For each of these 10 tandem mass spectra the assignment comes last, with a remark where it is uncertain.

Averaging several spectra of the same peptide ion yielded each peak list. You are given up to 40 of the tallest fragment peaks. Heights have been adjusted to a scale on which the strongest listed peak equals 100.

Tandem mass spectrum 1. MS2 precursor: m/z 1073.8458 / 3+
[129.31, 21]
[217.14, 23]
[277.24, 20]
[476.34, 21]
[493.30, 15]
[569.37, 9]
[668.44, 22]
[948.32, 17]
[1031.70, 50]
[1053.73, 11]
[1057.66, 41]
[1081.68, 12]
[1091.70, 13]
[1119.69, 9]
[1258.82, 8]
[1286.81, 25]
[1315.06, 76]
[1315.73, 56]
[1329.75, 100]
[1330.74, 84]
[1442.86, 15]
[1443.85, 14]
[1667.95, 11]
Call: NEYLAGDEFTLADLSHLPN(deam)SHYIVNTER
How sure: 0.50
Competing matches: NEYLAGDEFTLADLSHLPNSHYIVN(deam)TER (0.40)
Labelled peaks for the first candidate: 948.32 (y16++), 1031.70 (y8+), 1286.81 (y22++), 1315.06 (y23++), 1667.95 (y14+)

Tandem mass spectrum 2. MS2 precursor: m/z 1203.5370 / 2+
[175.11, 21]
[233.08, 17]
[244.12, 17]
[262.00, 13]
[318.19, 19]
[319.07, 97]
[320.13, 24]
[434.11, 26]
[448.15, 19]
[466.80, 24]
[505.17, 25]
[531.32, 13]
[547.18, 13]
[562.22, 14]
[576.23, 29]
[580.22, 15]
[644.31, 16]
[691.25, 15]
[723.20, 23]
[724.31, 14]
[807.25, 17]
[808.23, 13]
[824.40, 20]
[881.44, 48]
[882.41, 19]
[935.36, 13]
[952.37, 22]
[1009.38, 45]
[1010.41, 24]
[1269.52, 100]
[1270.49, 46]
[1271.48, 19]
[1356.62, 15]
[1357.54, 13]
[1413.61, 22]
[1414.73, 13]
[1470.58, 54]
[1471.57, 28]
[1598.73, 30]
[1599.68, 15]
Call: LFGM(ox)DQ(deam)VQGGSPYGAGTFAADGSR
How sure: 0.60
Competing matches: LFGM(ox)DQVQ(deam)GGSPYGAGTFAADGSR (0.40)
Labelled peaks for the first candidate: 175.11 (y1+), 233.08 (a2+), 244.12 (y2-H2O+ or b2-NH3+), 262.00 (y2+), 318.19 (b3+), 319.07 (y3+), 434.11 (y4+), 448.15 (b4-NH3+), 505.17 (y5+), 562.22 (b5-H2O+), 576.23 (y6+), 580.22 (b5+), 691.25 (b6-H2O+), 723.20 (y7+), 807.25 (y8-NH3+), 824.40 (y8+), 881.44 (y9+), 882.41 (y9+ iso1), 935.36 (y10-NH3+), 952.37 (y10+), 1009.38 (y11+), 1010.41 (y11+ iso1), 1269.52 (y13+), 1270.49 (y13+ iso1), 1356.62 (y14+), 1357.54 (y14+ iso1), 1413.61 (y15+), 1414.73 (y15+ iso1), 1470.58 (y16+), 1471.57 (y16+ iso1), 1598.73 (y17+), 1599.68 (y17+ iso1)

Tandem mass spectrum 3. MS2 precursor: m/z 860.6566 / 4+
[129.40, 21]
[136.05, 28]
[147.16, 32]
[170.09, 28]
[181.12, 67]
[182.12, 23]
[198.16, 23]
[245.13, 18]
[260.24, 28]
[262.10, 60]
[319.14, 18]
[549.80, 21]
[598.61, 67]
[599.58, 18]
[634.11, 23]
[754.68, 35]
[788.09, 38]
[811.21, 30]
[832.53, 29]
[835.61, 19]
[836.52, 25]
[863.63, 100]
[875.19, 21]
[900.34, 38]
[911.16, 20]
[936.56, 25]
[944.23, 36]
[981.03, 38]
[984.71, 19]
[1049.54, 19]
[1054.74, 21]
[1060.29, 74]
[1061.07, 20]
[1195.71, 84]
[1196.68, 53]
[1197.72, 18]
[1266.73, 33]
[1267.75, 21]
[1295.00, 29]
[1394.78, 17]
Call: NM(ox)GYQNQPEHEQFAQ(deam)LLQAPHEEAQMIIK
How sure: 0.70
Competing matches: NM(ox)GYQNQPEHEQFAQLLQ(deam)APHEEAQMIIK (0.15); something else (0.15)
Labelled peaks for the first candidate: 136.05 (Y immonium), 147.16 (y1+), 245.13 (b2-NH3+), 260.24 (y2+), 262.10 (b2+), 319.14 (b3+), 549.80 (y9++), 598.61 (y10++), 634.11 (y11++), 754.68 (y13++), 788.09 (y20+++), 811.21 (y14++), 832.53 (y7+), 863.63 (y22+++), 911.16 (y16++), 944.23 (y24+++), 984.71 (y17++), 1060.29 (y27+++), 1195.71 (y10+), 1196.68 (y10+ iso1), 1266.73 (y11+), 1267.75 (y11+ iso1), 1295.00 (y22++), 1394.78 (y12+)

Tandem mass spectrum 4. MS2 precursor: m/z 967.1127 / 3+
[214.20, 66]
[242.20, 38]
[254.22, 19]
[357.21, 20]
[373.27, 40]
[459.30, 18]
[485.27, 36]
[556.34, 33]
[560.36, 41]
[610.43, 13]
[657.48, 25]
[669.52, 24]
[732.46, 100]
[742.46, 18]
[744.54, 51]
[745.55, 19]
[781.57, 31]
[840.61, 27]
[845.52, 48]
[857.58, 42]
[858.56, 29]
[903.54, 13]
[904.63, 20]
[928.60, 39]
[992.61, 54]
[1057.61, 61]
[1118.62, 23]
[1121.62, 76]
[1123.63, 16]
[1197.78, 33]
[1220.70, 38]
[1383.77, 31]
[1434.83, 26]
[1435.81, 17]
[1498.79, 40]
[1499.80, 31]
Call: QLMEAADVDGNGSIDYVEFITATM(ox)HR
How sure: 0.90
Competing matches: nothing close
Mods: oxidation on M24
Matched intensity: 59%
Protein match: Calcium-dependent protein kinase 2 (CPK2, P49101)
Protein positions: 409-434
Taxon: Zea mays
Labelled peaks: 214.20 (a2+), 242.20 (b2+), 373.27 (b3+), 459.30 (y3+), 485.27 (b4-NH3+), 556.34 (b5-NH3+), 560.36 (y4+), 732.46 (y6+), 742.46 (b7-NH3+), 840.61 (b16++), 845.52 (y7+), 992.61 (y8+), 1121.62 (y9+), 1220.70 (y10+), 1383.77 (y11+), 1498.79 (y12+), 1499.80 (y12+ iso1)

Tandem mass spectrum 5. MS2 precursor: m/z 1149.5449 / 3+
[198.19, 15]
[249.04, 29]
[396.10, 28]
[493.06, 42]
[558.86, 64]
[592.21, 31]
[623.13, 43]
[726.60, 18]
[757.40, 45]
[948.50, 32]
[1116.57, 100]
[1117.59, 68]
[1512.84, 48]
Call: M(ox)TEDVQM(ox)N(deam)DSEPQPAASAPAVGAPALSTLHHLK
How sure: 0.30
Competing matches: M(ox)TEDVQ(deam)M(ox)NDSEPQPAASAPAVGAPALSTLHHLK (0.15); M(ox)TEDVQM(ox)NDSEPQ(deam)PAASAPAVGAPALSTLHHLK (0.15); something else (0.40)
Labelled peaks for the first candidate: 249.04 (b2+), 493.06 (b4+), 558.86 (y10++), 592.21 (b5+), 623.13 (y12++), 948.50 (y8+), 1116.57 (y10+), 1117.59 (y10+ iso1)

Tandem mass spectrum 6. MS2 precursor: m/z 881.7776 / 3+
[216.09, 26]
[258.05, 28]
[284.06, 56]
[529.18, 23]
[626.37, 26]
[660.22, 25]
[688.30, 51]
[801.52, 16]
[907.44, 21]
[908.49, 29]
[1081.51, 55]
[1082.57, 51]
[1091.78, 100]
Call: M(ox)EAINLIEDSTN(deam)ITSSGHSLLGPVK
How sure: 0.85
Competing matches: something else (0.15)
Mods: oxidation on M1 and deamidation on N12
Matched intensity: 58%
Labelled peaks: 626.37 (y6+), 660.22 (a6+), 688.30 (b6+), 801.52 (b7+), 907.44 (y9+), 1081.51 (y11+), 1091.78 (y21++)

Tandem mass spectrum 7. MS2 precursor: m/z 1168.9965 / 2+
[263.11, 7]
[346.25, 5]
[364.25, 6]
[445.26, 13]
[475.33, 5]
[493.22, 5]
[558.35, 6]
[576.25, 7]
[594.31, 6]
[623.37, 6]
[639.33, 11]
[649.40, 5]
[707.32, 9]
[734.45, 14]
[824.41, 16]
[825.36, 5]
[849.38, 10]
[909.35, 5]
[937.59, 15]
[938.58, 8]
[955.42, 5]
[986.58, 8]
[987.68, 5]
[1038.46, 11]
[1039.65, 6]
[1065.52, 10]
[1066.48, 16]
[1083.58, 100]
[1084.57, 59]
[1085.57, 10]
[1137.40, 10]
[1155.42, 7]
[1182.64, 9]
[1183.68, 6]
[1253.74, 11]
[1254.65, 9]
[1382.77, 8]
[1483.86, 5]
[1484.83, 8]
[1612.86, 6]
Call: M(ox)DTETMETEAVPHDSSDANIK
How sure: 0.99
Competing matches: nothing close
Mods: oxidation on M1
Matched intensity: 68%
Labelled peaks: 263.11 (b2+), 346.25 (b3-H2O+), 364.25 (b3+), 445.26 (y4+), 475.33 (b4-H2O+), 493.22 (b4+), 576.25 (b5-H2O+), 594.31 (b5+), 707.32 (b6-H2O+), 734.45 (y7+), 849.38 (y8+), 937.59 (b8-H2O+), 938.58 (b8-H2O+ iso1), 955.42 (b8+), 986.58 (y9+), 1038.46 (y19++), 1065.52 (y10-H2O+), 1066.48 (b9-H2O+), 1083.58 (y10+), 1137.40 (b10-H2O+), 1155.42 (b10+), 1182.64 (y11+), 1183.68 (y11+ iso1), 1253.74 (y12+), 1382.77 (y13+), 1483.86 (y14+), 1612.86 (y15+)

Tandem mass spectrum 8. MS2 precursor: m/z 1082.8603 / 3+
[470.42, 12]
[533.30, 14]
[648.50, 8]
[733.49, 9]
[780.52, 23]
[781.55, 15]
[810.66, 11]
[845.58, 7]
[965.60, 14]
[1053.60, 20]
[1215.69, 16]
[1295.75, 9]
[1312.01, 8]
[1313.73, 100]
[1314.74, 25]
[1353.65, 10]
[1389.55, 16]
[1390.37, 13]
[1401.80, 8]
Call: LATAINDLM(ox)QSHFSEFLPYSNAYLEVEK
How sure: 0.60
Competing matches: something else (0.40)
Labelled peaks: 470.42 (b5+), 780.52 (y6+), 781.55 (y6+ iso1), 965.60 (y8+), 1215.69 (y10+), 1295.75 (y11-NH3+), 1389.55 (y23++)

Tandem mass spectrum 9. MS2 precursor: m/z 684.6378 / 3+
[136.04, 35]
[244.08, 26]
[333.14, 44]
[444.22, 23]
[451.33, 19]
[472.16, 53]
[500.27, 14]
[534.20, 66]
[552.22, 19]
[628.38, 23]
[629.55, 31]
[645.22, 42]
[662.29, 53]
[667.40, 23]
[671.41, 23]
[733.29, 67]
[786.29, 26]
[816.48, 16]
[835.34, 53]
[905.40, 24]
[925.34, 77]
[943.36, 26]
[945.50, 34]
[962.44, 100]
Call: NGYHGNAAGTM(ox)GATAQSNWK
How sure: 0.90
Competing matches: nothing close
Mods: oxidation on M11
Matched intensity: 67%
Labelled peaks: 136.04 (Y immonium), 333.14 (y2+), 444.22 (a4+ or y8-H2O++), 472.16 (b4+ or b10++), 534.20 (y4+), 645.22 (y5-NH3+), 662.29 (y5+), 733.29 (y6+), 905.40 (y8+), 925.34 (b10-H2O+), 943.36 (b10+), 962.44 (y9+)

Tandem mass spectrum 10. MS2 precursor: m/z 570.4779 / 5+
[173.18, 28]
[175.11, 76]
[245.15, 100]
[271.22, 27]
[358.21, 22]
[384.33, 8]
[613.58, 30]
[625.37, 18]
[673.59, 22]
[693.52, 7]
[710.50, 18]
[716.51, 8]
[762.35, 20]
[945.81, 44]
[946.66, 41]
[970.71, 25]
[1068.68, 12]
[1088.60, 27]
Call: LMIVSDLDHTM(ox)VDHHDEENLSLLR
How sure: 0.55
Competing matches: something else (0.45)
Labelled peaks: 175.11 (y1+), 245.15 (b2+), 271.22 (y2-NH3+), 358.21 (b3+), 384.33 (y3-NH3+), 613.58 (y10++), 1088.60 (y9+)

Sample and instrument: Sample: Zea mays. The fragmentation method was HCD. Expect fragment mass errors of up to 0.5 m/z.